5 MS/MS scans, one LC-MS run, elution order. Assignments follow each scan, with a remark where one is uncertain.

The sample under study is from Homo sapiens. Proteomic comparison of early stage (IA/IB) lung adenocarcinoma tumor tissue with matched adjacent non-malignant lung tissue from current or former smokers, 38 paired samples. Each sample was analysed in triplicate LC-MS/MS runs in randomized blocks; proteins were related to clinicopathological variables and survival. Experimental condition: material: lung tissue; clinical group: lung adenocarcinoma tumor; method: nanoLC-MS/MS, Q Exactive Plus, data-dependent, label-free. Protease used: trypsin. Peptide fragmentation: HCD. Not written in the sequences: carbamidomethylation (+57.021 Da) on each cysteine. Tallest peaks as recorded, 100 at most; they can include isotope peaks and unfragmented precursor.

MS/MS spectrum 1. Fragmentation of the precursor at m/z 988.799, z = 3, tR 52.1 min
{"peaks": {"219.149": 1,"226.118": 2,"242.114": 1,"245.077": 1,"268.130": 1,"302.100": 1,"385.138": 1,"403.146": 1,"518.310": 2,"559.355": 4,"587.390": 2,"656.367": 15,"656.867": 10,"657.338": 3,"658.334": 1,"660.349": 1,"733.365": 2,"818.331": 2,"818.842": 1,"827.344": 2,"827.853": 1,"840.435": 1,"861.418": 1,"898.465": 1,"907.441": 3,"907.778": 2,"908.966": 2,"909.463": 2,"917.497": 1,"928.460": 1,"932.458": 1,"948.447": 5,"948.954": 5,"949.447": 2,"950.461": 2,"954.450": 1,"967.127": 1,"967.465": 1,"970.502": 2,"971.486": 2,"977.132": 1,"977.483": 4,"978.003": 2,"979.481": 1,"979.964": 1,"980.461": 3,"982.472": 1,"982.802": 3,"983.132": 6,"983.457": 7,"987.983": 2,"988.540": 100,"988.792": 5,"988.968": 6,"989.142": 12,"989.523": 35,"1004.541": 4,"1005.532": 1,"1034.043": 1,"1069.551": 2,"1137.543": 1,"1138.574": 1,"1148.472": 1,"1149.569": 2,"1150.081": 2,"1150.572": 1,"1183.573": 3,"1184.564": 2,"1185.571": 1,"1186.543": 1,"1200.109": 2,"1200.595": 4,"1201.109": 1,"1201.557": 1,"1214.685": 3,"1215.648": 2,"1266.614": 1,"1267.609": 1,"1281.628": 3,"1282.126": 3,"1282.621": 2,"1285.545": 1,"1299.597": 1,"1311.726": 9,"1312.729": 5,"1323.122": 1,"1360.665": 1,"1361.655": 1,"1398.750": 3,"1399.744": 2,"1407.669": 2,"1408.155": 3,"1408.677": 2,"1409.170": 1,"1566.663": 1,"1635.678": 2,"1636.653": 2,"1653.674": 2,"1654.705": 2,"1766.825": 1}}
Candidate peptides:
1. DEGTYTCALHHSGHSPPISSQN[+0.9840]VTVLR, 80%
2. DEGTYTCALHHSGHSPPISSQ[+0.9840]NVTVLR, 20%
Organism: Homo sapiens
Fragment assignments (first sequence): 245.077: b2 | 302.100: b3 | 385.138: b4-H2O | 403.146: b4 | 587.390: y5 | 656.367: y12++ | 656.867: y12++ iso1 | 818.331: b15-H2O++ | 827.344: b15++ | 827.853: b15++ iso1 | 840.435: y16++ | 907.441: y25+++ | 907.778: y25+++ iso1 | 908.966: y17++ | 909.463: y17++ iso1 | 917.497: y8 | 950.461: y26+++ | 977.483: y18++ | 982.802: precursor-H2O+++ | 983.132: precursor-NH3+++ | 1004.541: y9 | 1034.043: y19++ | 1069.551: y20++ | 1148.472: b10 | 1149.569: y21++ | 1200.109: y22++ | 1214.685: y11 | 1281.628: y23++ | 1282.126: y23++ iso1 | 1282.621: y23++ iso2 | 1285.545: b11 | 1311.726: y12 | 1312.729: y12 iso1 | 1323.122: y24-H2O++ | 1360.665: y25++ | 1398.750: y13 | 1399.744: y13 iso1 | 1566.663: b14 | 1635.678: b15-H2O | 1653.674: b15

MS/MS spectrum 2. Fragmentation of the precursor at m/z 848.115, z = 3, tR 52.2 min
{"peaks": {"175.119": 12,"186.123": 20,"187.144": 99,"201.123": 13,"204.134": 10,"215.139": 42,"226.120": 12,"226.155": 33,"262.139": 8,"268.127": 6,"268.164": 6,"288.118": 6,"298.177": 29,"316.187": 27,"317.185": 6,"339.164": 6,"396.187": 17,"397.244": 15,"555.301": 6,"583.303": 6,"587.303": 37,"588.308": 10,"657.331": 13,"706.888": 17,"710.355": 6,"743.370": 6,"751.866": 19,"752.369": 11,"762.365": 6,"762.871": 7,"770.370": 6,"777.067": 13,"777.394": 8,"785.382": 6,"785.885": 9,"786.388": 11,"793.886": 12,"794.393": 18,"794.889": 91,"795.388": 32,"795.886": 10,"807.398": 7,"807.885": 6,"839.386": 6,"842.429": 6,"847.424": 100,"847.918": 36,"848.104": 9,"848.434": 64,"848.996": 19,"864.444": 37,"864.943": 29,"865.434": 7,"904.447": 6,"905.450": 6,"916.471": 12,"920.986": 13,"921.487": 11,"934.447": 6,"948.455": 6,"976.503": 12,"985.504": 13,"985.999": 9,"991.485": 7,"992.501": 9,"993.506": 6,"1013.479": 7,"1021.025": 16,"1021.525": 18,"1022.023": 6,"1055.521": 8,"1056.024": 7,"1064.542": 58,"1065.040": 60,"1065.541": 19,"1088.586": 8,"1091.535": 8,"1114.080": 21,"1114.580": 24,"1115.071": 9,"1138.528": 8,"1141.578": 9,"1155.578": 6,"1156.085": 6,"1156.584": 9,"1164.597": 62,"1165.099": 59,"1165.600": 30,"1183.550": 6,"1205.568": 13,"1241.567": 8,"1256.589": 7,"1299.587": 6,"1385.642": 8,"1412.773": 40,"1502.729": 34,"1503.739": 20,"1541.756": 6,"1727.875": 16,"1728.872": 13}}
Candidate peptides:
1. TITVSAELPKPSISSN[+0.9840]NSKPVEDK, 80%
2. TITVSAELPKPSISSNN[+0.9840]SKPVEDK, 20%
Organism: Homo sapiens
Fragment assignments (first sequence): 187.144: a2 | 201.123: int TV | 215.139: b2 | 226.155: int PK | 262.139: y2 | 288.118: int SAE | 298.177: b3-H2O | 316.187: b3 | 397.244: b4-H2O | 587.303: y5 | 588.308: y5 iso1 | 751.866: y14++ | 752.369: y14++ iso1 | 807.398: y15-NH3++ | 842.429: precursor-NH3+++ | 864.444: y16++ | 864.943: y16++ iso1 | 916.471: y8 | 920.986: y17++ | 921.487: y17++ iso1 | 976.503: y18-H2O++ | 985.504: y18++ | 985.999: y18++ iso1 | 1013.479: y9-H2O | 1021.025: y19++ | 1021.525: y19++ iso1 | 1022.023: y19++ iso2 | 1064.542: y20++ | 1065.040: y20++ iso1 | 1065.541: y20++ iso2 | 1114.080: y21++ | 1114.580: y21++ iso1 | 1115.071: y21++ iso2 | 1164.597: y22++ | 1165.099: y22++ iso1 | 1165.600: y22++ iso2 | 1205.568: y11 | 1502.729: y14 | 1503.739: y14 iso1 | 1727.875: y16 | 1728.872: y16 iso1

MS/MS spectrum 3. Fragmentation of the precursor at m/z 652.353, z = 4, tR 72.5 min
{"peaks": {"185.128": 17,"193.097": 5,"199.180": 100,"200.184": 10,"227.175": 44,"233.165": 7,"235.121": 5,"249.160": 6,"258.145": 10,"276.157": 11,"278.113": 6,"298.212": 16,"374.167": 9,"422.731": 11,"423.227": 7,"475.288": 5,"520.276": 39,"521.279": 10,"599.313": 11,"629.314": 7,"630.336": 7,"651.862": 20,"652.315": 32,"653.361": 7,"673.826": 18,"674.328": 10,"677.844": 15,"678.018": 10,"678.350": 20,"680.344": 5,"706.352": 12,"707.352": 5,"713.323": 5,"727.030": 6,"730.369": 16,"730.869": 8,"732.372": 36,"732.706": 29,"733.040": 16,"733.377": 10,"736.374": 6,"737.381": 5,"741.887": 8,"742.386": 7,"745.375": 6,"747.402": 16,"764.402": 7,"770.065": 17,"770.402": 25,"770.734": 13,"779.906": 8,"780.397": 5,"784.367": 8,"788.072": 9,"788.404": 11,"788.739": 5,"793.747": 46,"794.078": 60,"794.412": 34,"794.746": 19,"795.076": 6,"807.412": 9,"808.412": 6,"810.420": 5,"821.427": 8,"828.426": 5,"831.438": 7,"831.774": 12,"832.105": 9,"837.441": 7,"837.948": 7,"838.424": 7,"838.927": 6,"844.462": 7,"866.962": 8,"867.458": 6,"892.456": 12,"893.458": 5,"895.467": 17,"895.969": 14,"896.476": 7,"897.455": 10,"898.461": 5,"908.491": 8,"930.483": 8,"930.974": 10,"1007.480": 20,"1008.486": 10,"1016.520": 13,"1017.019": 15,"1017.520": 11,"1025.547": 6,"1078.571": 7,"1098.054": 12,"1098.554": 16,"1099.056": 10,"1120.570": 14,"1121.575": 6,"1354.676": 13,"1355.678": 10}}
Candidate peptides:
1. LLALYNQGHIKPHIDSVWPFEK with an M+1 precursor, 90%
Elemental formula: C124H185N31O31
Share of listed intensity explained: 69%
Organism: Homo sapiens
Fragment assignments: 185.128: int LA | 199.180: a2 | 200.184: a2 iso1 | 227.175: b2 | 258.145: y2-H2O | 276.157: y2 | 278.113: int YN | 298.212: b3 | 423.227: y3 | 520.276: y4 | 521.279: y4 iso1 | 629.314: y10++ | 677.844: y11++ | 678.018: y17+++ | 678.350: y17+++ iso1 | 706.352: y5 | 707.352: y5 iso1 | 732.372: y18+++ | 732.706: y18+++ iso1 | 733.040: y18+++ iso2 | 733.377: y18+++ iso3 | 741.887: y12++ | 742.386: y12++ iso1 | 770.065: y19+++ | 770.402: y19+++ iso1 | 770.734: y19+++ iso2 | 793.747: y20+++ | 794.078: y20+++ iso1 | 794.412: y20+++ iso2 | 794.746: y20+++ iso3 | 831.438: y21+++ | 831.774: y21+++ iso1 | 832.105: y21+++ iso2 | 866.962: y14++ | 867.458: y14++ iso1 | 892.456: y7 | 893.458: y7 iso1 | 895.467: y15++ | 895.969: y15++ iso1 | 896.476: y15++ iso2 | 1007.480: y8 | 1008.486: y8 iso1 | 1016.520: y17++ | 1017.019: y17++ iso1 | 1017.520: y17++ iso2 | 1098.054: y18++ | 1098.554: y18++ iso1 | 1099.056: y18++ iso2 | 1120.570: y9 | 1121.575: y9 iso1 | 1354.676: y11 | 1355.678: y11 iso1

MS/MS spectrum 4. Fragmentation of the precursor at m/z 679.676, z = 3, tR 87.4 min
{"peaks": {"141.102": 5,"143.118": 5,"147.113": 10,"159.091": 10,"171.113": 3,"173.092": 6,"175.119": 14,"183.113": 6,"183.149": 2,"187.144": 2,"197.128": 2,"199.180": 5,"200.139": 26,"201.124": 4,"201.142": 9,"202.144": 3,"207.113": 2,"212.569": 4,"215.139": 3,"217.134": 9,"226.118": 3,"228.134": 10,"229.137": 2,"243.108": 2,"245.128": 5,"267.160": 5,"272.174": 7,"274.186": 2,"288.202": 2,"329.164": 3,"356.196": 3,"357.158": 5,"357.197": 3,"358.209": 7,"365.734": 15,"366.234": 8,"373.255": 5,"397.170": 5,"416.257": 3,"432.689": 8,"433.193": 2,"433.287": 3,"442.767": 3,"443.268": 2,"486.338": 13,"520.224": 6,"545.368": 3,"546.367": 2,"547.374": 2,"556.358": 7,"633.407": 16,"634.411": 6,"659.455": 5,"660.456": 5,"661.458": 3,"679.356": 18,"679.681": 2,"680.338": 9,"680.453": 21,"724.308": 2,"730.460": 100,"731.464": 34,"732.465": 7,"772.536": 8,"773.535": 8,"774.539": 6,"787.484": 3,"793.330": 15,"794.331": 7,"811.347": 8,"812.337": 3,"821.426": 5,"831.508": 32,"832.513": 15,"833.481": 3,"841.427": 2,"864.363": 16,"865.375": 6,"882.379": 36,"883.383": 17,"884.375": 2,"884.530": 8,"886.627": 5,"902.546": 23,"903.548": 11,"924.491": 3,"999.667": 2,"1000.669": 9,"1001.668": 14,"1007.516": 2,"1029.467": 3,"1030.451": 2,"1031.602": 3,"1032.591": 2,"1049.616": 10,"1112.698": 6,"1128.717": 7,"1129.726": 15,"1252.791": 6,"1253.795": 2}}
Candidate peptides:
1. [+42.0106]-M[+15.9949]CLYFGSAFATPFLVVR, 90%
Elemental formula: C96H141N21O24S2
Share of listed intensity explained: 40%
Organism: Homo sapiens
Fragment assignments: 175.119: y1 | 274.186: y2 | 365.734: y6++ | 366.234: y6++ iso1 | 373.255: y3 | 416.257: y7++ | 442.767: y8-H2O++ | 443.268: y8-H2O++ iso1 | 486.338: y4 | 633.407: y5 | 634.411: y5 iso1 | 730.460: y6 | 731.464: y6 iso1 | 732.465: y6 iso2 | 831.508: y7 | 832.513: y7 iso1 | 884.530: y8-H2O | 902.546: y8 | 903.548: y8 iso1 | 1031.602: y9-H2O | 1032.591: y9-NH3 | 1049.616: y9

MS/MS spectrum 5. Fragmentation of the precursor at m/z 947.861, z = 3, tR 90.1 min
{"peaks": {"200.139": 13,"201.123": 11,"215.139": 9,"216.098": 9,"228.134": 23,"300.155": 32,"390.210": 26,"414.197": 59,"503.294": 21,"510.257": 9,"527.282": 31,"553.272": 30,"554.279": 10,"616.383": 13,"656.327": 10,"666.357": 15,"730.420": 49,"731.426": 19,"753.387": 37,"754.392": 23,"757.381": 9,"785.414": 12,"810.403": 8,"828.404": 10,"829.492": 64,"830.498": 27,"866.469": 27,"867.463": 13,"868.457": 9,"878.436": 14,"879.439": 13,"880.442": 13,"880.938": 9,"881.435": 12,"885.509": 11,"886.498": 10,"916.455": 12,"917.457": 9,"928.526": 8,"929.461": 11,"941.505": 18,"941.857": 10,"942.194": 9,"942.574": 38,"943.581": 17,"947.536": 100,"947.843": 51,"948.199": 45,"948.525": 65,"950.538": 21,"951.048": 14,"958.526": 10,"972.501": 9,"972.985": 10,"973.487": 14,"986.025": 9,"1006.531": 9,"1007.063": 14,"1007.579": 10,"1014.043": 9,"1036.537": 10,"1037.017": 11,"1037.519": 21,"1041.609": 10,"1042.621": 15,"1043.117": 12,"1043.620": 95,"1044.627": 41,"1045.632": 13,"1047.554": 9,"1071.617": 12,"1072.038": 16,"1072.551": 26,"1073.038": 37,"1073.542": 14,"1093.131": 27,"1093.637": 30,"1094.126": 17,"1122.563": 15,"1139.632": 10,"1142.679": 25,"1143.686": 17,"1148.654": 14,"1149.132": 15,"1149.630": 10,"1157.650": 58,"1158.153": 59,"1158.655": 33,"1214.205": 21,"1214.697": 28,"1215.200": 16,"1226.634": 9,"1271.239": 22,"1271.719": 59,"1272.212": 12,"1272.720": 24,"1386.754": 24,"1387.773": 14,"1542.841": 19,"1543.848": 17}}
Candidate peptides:
1. DALNIETAIKTKGVDEVTIVNILTNR with an M+1 precursor, 90%
Elemental formula: C123H214N34O42
Share of listed intensity explained: 61%
Organism: Homo sapiens
Fragment assignments: 200.139: int LN-CO | 201.123: int VT | 215.139: int TI | 216.098: int TN | 228.134: int LN | 300.155: b3 | 390.210: y3 | 414.197: b4 | 503.294: y4 | 510.257: b5-NH3 | 527.282: b5 | 616.383: y5 | 656.327: b6 | 730.420: y6 | 731.426: y6 iso1 | 757.381: b7 | 785.414: b15++ | 810.403: b8-H2O | 828.404: b8 | 829.492: y7 | 830.498: y7 iso1 | 885.509: y24+++ | 886.498: y16++ | 941.505: b9 | 941.857: precursor-NH3+++ | 942.194: precursor-NH3+++ iso1 | 942.574: y8 | 943.581: y8 iso1 | 950.538: y17++ | 951.048: y17++ iso1 | 1006.531: b19++ | 1042.621: y19++ | 1043.117: y19++ iso1 | 1043.620: y9 | 1044.627: y9 iso1 | 1045.632: y9 iso2 | 1047.554: b20-NH3++ | 1093.131: y20++ | 1093.637: y20++ iso1 | 1142.679: y10 | 1143.686: y10 iso1 | 1148.654: y21-H2O++ | 1149.132: y21-NH3++ | 1149.630: y21-NH3++ iso1 | 1157.650: y21++ | 1158.153: y21++ iso1 | 1158.655: y21++ iso2 | 1214.205: y22++ | 1214.697: y22++ iso1 | 1215.200: y22++ iso2 | 1271.239: y23++ | 1271.719: y11 | 1272.720: y11 iso1 | 1386.754: y12 | 1542.841: y14 | 1543.848: y14 iso1